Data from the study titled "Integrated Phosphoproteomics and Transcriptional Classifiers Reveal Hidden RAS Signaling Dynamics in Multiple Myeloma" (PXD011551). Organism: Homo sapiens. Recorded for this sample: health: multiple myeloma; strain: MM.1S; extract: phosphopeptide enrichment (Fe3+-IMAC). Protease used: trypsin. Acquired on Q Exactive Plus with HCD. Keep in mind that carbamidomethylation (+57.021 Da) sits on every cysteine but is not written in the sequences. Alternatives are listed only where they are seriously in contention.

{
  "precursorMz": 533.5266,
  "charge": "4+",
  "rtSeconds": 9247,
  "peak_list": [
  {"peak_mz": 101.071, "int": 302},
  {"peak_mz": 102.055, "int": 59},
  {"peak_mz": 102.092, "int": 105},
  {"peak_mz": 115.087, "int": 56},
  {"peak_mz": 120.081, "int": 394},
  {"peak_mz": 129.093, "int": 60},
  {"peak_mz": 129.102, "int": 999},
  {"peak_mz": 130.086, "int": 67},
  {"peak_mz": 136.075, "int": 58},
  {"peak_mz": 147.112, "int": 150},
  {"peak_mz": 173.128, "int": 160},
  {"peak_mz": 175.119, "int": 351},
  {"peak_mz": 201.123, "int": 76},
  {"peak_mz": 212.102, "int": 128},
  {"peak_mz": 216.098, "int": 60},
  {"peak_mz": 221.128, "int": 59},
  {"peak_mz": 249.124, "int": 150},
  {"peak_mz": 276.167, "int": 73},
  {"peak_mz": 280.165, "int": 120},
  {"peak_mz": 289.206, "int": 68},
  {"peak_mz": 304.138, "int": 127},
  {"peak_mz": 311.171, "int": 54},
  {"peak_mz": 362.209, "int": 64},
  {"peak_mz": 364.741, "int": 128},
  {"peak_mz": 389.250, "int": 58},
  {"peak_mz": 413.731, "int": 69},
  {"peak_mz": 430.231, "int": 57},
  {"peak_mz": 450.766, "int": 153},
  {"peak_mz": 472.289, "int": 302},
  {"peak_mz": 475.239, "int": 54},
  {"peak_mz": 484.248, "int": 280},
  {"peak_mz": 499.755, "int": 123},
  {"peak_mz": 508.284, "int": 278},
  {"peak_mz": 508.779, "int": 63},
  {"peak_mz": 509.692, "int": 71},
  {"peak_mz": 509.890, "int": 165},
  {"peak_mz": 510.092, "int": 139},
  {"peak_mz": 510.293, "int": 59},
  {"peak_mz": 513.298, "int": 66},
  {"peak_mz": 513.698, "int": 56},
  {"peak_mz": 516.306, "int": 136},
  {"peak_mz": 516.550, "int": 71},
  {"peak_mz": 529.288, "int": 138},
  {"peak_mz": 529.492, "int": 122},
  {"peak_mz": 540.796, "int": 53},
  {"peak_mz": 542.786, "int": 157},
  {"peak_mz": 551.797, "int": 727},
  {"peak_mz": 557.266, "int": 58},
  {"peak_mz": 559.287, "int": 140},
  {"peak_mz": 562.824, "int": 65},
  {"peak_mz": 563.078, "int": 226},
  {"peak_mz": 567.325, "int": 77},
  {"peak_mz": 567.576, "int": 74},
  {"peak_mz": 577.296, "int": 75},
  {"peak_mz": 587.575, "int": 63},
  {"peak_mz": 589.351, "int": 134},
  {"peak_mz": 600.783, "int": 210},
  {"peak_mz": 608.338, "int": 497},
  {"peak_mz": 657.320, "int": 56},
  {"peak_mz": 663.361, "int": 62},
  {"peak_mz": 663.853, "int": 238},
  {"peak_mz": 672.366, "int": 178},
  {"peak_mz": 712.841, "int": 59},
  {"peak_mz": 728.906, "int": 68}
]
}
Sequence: LSQTFLQLSDGDKKT[Phospho]LTR, 0.98
PTMs: phosphorylation on T15
Precursor mass error: +2.4 ppm
Share of listed intensity explained: 52%
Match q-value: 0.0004
Protein match: Dedicator of cytokinesis protein 2 (DOCK2, Q92608)
Peak identities: {"101.071": "imm. Q", "120.081": "imm. F", "173.128": "a2", "175.119": "y1", "201.123": "b2", "216.098": "int(SQ)", "221.128": "int(TF-CO)", "249.124": "int(TF)", "276.167": "y2", "311.171": "b3-H2O", "362.209": "int(TFL)", "364.741": "y6-H3PO4^2+", "389.250": "y3", "413.731": "y6^2+", "430.231": "b4", "450.766": "y8-H3PO4^2+", "472.289": "y4-H3PO4", "499.755": "y8^2+", "508.284": "y9-H3PO4^2+", "551.797": "y10-H3PO4^2+", "557.266": "y9^2+", "559.287": "b5-H2O", "577.296": "b5", "600.783": "y10^2+", "608.338": "y11-H3PO4^2+", "657.320": "y11^2+", "672.366": "b6-H2O", "712.841": "y12-NH3^2+", "728.906": "y13-H3PO4^2+"}